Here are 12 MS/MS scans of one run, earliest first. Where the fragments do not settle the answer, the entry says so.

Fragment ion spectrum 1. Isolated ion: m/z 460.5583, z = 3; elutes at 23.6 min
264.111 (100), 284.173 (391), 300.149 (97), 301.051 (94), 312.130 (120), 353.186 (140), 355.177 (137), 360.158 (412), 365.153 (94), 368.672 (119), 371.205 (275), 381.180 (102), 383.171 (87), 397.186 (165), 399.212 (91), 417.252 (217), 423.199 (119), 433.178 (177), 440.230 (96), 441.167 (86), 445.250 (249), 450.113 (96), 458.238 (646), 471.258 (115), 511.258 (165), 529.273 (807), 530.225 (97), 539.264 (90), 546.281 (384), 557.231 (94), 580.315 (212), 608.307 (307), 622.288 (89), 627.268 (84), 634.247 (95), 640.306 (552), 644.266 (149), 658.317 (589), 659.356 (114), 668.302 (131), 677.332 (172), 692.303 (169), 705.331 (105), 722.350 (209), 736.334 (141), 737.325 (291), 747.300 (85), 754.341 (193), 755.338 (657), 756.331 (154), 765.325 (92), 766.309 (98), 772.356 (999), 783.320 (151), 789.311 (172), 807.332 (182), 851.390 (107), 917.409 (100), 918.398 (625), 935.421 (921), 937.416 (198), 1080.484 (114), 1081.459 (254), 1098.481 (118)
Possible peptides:
#1 IS(-h2o)VYYNEASSHK, highly likely, 85%
PTMs: dehydration on S2; Share of listed intensity explained: 62%; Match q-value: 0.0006; Source protein: Tubulin beta-3 chain (TUBB3, Q13509); Organism: Homo sapiens; Precursor neutral mass: 1378.653 Da
Identified fragments: y7 (772.356); y8 (935.421); y5 (529.273); y7-NH3 (755.338); y4 (458.238); y8-NH3 (918.398); y6 (658.317); y6-H2O (640.306); y2 (284.173); b5 (608.307); y3 (371.205); y9-NH3 (1081.459); b4 (445.250); a4 (417.252); a5 (580.315); b6 (722.350); y7-H2O (754.341); y5-H2O (511.258); internal SSH (312.130); y9 (1098.481); y9-H2O (1080.484); b7 (851.390); b6-NH3 (705.331); y8-H2O (917.409); y4-H2O (440.230)

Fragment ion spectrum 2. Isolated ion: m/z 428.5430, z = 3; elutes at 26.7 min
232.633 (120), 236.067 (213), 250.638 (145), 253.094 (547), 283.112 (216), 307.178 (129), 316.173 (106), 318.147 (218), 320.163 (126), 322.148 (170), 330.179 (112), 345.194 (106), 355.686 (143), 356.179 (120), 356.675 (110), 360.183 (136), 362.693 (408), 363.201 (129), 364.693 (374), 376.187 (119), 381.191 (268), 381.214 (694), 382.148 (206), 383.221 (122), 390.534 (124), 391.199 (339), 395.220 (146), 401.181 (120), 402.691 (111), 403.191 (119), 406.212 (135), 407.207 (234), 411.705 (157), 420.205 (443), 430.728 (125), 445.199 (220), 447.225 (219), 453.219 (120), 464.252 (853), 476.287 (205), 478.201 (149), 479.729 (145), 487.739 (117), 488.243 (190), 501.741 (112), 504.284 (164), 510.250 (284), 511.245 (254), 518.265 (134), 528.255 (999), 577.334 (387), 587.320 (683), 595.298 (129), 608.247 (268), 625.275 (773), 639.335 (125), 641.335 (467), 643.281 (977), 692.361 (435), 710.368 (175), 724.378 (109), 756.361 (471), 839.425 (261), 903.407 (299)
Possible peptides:
#1 DHKFDLM(ox)YAK, almost certain, 98%
PTMs: oxidation on M7; Share of listed intensity explained: 52%; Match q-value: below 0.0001; Precursor neutral mass: 1282.607 Da
Identified fragments: b4 (528.255); b5 (643.281); y4-CH4SO (464.252); b5-H2O (625.275); y3 (381.214); b2 (253.094); b6 (756.361); y5 (641.335); y6-CH4SO (692.361); y5-CH4SO (577.334); internal KFD (391.199); b7 (903.407); b4-H2O (510.250); b3 (381.191); precursor-CH4SO+++ (407.207); internal M(ox)YA (382.148); b5++ (322.148); internal KFDL (504.284); internal FDL (376.187)

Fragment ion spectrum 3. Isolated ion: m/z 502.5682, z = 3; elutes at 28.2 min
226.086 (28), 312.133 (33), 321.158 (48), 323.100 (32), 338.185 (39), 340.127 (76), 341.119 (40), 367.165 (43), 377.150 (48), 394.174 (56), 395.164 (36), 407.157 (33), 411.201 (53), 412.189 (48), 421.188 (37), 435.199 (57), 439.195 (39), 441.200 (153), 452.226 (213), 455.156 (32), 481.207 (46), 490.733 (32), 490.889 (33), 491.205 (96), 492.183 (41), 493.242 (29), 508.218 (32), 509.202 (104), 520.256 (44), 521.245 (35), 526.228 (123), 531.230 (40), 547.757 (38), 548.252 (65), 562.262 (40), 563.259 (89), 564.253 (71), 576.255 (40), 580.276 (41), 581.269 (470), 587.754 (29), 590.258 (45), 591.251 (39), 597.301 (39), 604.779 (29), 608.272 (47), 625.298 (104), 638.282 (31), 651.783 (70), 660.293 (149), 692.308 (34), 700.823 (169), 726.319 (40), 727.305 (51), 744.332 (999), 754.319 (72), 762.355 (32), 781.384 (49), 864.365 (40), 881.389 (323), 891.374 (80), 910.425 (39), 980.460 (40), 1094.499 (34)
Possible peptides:
#1 DVT(-h2o)NNVHYENYR, about even, 55%
#2 D(-h2o)VTNNVHYENYR, less likely, 35%
The site of the modification is ambiguous.
Source protein: Septin-7 (SEPTIN7, Q16181); Organism: Homo sapiens; Precursor neutral mass: 1504.683 Da
Identified fragments (top candidate): y5 (744.332); y4 (581.269); y6 (881.389); y3 (452.226); y6++ (441.200); b5 (526.228); b6 (625.298); b5-NH3 (509.202); y4-H2O (563.259); y3-NH3 (435.199); b4-H2O (394.174); internal VT(-h2o)NN (411.201); y5-NH3 (727.305); y2-NH3 (321.158); b4 (412.189); b6-NH3 (608.272); y7 (980.460); y6-NH3 (864.365); y5-H2O (726.319); y2 (338.185); a6 (597.301); y8++ (547.757); y8 (1094.499); internal T(-h2o)NN (312.133); internal YEN (407.157); b5-H2O (508.218); b7 (762.355); y7++ (490.733); y9++ (604.779)

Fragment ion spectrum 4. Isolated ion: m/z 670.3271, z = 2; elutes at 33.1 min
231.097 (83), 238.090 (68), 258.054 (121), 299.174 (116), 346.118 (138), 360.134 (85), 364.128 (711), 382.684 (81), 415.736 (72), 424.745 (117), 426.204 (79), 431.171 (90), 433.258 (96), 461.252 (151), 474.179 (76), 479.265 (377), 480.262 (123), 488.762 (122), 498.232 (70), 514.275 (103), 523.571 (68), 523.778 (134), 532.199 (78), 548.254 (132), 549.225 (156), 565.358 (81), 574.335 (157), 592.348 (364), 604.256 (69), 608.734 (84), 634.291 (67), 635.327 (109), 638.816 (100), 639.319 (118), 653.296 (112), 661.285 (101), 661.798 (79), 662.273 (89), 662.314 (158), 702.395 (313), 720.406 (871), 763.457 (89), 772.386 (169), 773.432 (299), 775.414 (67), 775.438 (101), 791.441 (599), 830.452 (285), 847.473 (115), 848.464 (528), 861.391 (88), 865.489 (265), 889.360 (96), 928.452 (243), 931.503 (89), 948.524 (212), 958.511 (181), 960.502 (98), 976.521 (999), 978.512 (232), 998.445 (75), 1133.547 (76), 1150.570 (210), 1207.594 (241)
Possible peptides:
#1 EIVHIQAGQC(pam)GN, about even, 50%
#2 EIVHLQAGQC(pam)GN, about even, 50%
These differ only by I and L, which have the same mass.
Precursor neutral mass: 1338.640 Da
Identified fragments (top candidate): b9 (976.521); b6 (720.406); y3 (364.128); b7 (791.441); b8 (848.464); b4 (479.265); b5 (592.348); b6-H2O (702.395); b7-H2O (773.432); b8-H2O (830.452); b11 (1207.594); a9 (948.524); b10 (1150.570); b9-H2O (958.511); b5-H2O (574.335); b4-H2O (461.252); y3-H2O (346.118); b9++ (488.762); internal AGQC(pam) (431.171); y8 (861.391); internal GQC(pam) (360.134); y4-H2O (474.179); b10-NH3 (1133.547); y9 (998.445); b8-H2O++ (415.736)

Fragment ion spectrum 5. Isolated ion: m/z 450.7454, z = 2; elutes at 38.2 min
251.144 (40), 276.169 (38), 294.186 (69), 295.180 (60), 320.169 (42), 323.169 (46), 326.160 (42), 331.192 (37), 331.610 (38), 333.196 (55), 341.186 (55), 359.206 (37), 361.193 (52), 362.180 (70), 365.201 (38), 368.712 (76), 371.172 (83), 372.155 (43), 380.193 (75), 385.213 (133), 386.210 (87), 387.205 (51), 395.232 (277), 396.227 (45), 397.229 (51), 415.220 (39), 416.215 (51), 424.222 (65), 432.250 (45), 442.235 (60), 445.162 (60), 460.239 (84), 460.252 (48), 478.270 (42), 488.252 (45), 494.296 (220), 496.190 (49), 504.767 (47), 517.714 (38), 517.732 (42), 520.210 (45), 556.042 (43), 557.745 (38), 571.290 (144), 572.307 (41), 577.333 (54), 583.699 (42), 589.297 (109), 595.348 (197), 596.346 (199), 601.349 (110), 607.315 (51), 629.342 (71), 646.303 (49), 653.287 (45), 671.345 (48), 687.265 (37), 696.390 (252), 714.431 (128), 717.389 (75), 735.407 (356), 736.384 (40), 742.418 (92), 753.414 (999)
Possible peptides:
#1 FGTTVTFK, almost certain, 99%
PTMs: none; Share of listed intensity explained: 47%; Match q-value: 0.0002; Source protein: V-type proton ATPase subunit S1 (ATP6AP1, Q15904); Organism: Homo sapiens; Precursor neutral mass: 899.476 Da
Identified fragments: y7 (753.414); y7-H2O (735.407); y3 (395.232); y6 (696.390); y4 (494.296); y5 (595.348); b6-H2O (589.297); y2 (294.186); precursor-NH3++ (442.235); y5-H2O (577.333); b6 (607.315); b5-H2O (488.252); y7-NH3 (736.384)

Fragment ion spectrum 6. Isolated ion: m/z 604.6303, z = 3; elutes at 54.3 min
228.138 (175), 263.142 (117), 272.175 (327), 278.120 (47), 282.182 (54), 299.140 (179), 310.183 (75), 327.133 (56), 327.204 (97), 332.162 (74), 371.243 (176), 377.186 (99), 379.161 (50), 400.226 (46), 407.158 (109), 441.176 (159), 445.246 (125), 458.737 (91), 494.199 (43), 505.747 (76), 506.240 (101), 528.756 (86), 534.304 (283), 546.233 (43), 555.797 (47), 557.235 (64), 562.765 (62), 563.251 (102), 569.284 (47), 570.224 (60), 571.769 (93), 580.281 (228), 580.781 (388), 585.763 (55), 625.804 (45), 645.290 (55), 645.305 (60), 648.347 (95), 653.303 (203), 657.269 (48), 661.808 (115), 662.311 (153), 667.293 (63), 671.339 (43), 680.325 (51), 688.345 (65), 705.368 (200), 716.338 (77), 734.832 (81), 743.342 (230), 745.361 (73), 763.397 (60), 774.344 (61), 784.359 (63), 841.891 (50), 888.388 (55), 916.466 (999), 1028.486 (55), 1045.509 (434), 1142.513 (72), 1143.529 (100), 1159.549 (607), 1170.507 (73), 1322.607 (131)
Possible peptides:
#1 INVYYNEAT(-h2o)GGNYVPR, highly likely, 85%
PTMs: dehydration on T9; Share of listed intensity explained: 69%; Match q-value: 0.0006; Source protein: Tubulin beta-4A chain (TUBB4A, P04350); Organism: Homo sapiens; Precursor neutral mass: 1810.869 Da
Identified fragments: y9 (916.466); y11 (1159.549); y10 (1045.509); y2 (272.175); y4 (534.304); y13++ (743.342); y11++ (580.281); y12-NH3++ (653.303); y6 (705.368); internal YY-CO (299.140); y3 (371.243); b2 (228.138); internal YYN (441.176); y12++ M+1 (662.311); y12 (1322.607); internal VY (263.142); y12++ (661.808); internal YNE (407.158); b3 (327.204); y5 (648.347); y11-NH3++ (571.769); y9++ (458.737); y13-NH3++ (734.832); y7-NH3 (745.361); y11-NH3 (1142.513); y6-NH3 (688.345); y14-NH3++ (784.359); internal YYNE (570.224); internal YY (327.133); y10-NH3 (1028.486)

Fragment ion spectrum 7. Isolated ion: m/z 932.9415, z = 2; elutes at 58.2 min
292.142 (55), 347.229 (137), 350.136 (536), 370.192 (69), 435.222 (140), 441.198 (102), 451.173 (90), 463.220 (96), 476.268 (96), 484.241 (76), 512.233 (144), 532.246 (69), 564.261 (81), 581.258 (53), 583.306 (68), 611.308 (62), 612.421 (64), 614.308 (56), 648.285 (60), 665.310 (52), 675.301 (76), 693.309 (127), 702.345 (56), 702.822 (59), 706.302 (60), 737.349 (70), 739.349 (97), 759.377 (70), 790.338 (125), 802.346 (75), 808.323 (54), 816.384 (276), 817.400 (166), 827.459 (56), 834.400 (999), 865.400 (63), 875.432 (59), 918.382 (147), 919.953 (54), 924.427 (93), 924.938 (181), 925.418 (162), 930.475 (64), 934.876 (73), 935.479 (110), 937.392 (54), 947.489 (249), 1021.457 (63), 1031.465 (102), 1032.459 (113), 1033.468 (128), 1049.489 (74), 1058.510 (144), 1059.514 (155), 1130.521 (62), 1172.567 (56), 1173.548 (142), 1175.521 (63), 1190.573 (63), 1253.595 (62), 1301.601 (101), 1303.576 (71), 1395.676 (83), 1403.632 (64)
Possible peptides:
#1 YADLTED(-h2o)QLPSC(pam)ESLK, about even, 50%
#2 YADLTE(-h2o)DQLPSC(pam)ESLK, less likely, 30%
#3 YADLT(-h2o)EDQLPSC(pam)ESLK, less likely, 5%
The site of the modification is ambiguous.
Source protein: Phosphoglycerate mutase 1 (PGAM1, P18669); Organism: Homo sapiens; Precursor neutral mass: 1863.868 Da
Identified fragments (top candidate): y7 (834.400); b3 (350.136); y7-H2O (816.384); y8 (947.489); y9-NH3 M+1 (1059.514); b8 (918.382); y9-NH3 (1058.510); a4 (435.222); y3 (347.229); b6 (693.309); b7 (790.338); internal LTED(-h2o) (441.198); b9 (1031.465); y11 (1301.601); b4 (463.220); y4 (476.268); precursor-NH3++ (924.427); b5 (564.261); b6-H2O (675.301); y6 (737.349); y10 (1172.567); a6 (665.310)

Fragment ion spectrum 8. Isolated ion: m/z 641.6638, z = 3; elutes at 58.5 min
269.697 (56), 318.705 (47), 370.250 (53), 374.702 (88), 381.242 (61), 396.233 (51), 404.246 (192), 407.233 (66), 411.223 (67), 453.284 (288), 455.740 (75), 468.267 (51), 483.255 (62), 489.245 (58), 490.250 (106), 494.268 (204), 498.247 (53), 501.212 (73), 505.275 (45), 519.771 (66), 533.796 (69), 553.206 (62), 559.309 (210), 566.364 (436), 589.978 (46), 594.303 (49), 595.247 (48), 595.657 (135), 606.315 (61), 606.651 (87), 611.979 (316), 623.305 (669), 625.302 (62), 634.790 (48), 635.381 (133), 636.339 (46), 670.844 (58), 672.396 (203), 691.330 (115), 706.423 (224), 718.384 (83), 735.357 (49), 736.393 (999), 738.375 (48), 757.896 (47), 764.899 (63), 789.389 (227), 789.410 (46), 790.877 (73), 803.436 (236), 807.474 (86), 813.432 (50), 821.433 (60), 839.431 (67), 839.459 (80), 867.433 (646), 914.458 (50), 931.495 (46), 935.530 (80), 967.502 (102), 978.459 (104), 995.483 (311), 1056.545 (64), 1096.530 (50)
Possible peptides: unknown
Precursor neutral mass: 1921.970 Da

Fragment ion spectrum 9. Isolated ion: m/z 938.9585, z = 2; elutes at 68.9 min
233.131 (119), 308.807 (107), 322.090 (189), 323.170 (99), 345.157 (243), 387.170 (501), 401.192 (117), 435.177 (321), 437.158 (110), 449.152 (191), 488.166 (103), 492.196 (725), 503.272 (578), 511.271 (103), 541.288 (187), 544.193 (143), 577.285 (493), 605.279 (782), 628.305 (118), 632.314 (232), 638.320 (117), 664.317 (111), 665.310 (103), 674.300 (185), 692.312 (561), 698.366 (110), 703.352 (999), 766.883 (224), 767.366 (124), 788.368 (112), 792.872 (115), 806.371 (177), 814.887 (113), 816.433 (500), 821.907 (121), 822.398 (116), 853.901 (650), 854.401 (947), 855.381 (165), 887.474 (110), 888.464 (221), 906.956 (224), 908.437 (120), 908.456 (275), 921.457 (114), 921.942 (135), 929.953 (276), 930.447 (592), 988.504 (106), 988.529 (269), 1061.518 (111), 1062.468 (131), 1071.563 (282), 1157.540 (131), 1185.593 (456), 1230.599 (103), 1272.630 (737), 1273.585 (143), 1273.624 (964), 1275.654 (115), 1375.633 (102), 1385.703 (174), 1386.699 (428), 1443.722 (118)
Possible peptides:
#1 AVC(pam)M(ox)LSNT(-h2o)TAIAEAWAR, highly likely, 85%
PTMs: propionamide on C3, oxidation on M4 and dehydration on T8; Share of listed intensity explained: 68%; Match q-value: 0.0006; Precursor neutral mass: 1875.902 Da
Identified fragments: y6 (703.352); y12 M+1 (1273.624); y15++ M+1 (854.401); b5 (605.279); y12 (1272.630); b4 (492.196); y15++ (853.901); precursor-NH3++ (930.447); y4 (503.272); b6 (692.312); y7 (816.433); a5 (577.285); y11 (1185.593); y10 (1071.563); precursor-H2O++ (929.953); y9 (988.529); b3 (345.157); y5 (632.314); y14++ (766.883); precursor-CH4SO++ (906.956); internal C(pam)M(ox) (322.090); b6-H2O (674.300); y13 (1385.703); b11-NH3 (1157.540); y15-CH4SO++ (821.907); y12-NH3++ (628.305); a6 (664.317); y8 (887.474)

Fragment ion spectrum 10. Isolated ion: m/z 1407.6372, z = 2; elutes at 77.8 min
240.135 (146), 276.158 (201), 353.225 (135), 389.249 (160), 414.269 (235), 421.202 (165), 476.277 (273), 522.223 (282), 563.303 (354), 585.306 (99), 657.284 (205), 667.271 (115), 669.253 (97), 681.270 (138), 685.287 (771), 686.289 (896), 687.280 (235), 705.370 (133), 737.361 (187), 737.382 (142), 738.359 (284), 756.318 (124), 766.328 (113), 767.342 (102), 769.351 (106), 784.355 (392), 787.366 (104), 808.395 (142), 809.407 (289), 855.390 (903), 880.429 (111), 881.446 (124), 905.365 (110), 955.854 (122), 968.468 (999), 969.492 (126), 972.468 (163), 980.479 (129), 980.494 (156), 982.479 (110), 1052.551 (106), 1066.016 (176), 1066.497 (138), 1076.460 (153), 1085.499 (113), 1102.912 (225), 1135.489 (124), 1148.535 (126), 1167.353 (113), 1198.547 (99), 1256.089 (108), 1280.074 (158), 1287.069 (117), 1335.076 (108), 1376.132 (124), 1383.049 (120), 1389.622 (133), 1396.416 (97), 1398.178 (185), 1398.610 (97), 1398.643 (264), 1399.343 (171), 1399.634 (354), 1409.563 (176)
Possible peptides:
#1 EKLC(triox)YVALDFEQEM(ox)ATAASSSSLEK, highly likely, 90%
PTMs: trioxidation on C4 and oxidation on M14; Share of listed intensity explained: 43%; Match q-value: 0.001; Precursor neutral mass: 2813.260 Da
Identified fragments: b8 (968.468); b7 (855.390); b5 (685.287); b6 (784.355); y5 (563.303); b4 (522.223); y4 (476.277); precursor-H2O++ (1398.643); y2 (276.158); y7 (737.361); y10 (980.494); b2-H2O (240.135); y8 (808.395); b9-NH3 (1066.497); b3-H2O (353.225); b5-H2O (667.271); b6-NH3 (767.342); y12 (1198.547)

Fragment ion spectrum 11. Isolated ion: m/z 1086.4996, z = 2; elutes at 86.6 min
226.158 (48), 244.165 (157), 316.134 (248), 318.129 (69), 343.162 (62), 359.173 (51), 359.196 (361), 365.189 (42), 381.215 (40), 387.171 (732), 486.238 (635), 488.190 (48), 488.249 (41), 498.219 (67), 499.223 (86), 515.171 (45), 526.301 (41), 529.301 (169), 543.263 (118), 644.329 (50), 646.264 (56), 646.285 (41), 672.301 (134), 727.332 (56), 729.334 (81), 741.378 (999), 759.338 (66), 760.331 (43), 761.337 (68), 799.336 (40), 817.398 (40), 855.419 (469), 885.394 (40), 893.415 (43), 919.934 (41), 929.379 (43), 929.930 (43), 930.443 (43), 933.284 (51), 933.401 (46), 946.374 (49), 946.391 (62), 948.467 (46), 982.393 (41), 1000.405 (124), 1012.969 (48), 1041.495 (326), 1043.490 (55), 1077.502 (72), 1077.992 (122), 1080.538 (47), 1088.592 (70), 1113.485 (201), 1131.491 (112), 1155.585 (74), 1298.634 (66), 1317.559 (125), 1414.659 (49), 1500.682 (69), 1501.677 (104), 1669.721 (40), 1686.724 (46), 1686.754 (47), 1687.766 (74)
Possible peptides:
#1 (fo)-C(pam)IAVGESDGSIWNPDGIDPK, highly likely, 90%
PTMs: formylation on the N-terminus and propionamide on C1; Share of listed intensity explained: 76%; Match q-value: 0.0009; Precursor neutral mass: 2170.985 Da
Identified fragments: y7 (741.378); b3 (387.171); b4 (486.238); y8 (855.419); y3 (359.196); y9 (1041.495); b2 (316.134); b11-H2O (1113.485); y5 (529.301); y2 (244.165); b6 (672.301); b12 (1317.559); b10-H2O (1000.405); precursor-NH3++ (1077.992); b5 (543.263); b11 (1131.491); y14 M+1 (1501.677); y16 M+1 (1687.766); precursor-H2O++ (1077.502); y14 (1500.682); internal PDGID (498.219); b7 (759.338); y12 (1298.634); a3 (359.173); y6 (644.329); y16 (1686.754); y17++ (893.415); y18-H2O++ (919.934); y16-NH3 (1669.721)

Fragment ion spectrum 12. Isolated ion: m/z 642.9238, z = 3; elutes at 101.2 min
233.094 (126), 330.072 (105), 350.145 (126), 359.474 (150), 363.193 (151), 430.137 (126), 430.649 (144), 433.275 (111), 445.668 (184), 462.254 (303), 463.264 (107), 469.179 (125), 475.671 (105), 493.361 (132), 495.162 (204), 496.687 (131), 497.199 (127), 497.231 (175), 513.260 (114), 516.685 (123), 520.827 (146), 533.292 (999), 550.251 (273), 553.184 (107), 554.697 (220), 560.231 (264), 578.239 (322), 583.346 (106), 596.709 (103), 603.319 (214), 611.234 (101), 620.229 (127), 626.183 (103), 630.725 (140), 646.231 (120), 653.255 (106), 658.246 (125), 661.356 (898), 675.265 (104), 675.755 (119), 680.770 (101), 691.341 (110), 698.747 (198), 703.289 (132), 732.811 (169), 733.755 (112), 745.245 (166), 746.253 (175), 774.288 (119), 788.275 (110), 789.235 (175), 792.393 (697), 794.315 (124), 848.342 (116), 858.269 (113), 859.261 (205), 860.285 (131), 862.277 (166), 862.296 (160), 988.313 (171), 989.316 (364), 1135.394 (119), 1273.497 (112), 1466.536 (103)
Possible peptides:
#1 AYDDLLDEFMQAVTDK with an iron(III) ion in place of three protons (+52.911 Da) (unlocalised), highly likely, 90%
Source protein: NADP-dependent malic enzyme, mitochondrial (ME3, Q16798); Organism: Homo sapiens; Precursor neutral mass: 1925.750 Da
Identified fragments: y5 (533.292); y6 (661.356); y7 (792.393); b5 (578.239); y4 (462.254); a5 (550.251); b5-H2O (560.231); b7 (859.261); b8 (988.313); y3 (363.193); b9 (1135.394); b6 (691.341); y11++ (675.265)

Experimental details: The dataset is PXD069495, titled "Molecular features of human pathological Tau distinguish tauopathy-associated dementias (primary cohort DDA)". Sampled organism(s): Homo sapiens. Sample conditions: material: cerebral cortex; clinical group: chronic traumatic encephalopathy; extract: sarkosyl-insoluble fraction. The proteins were cleaved with trypsin. Spectrometer: timsTOF Pro.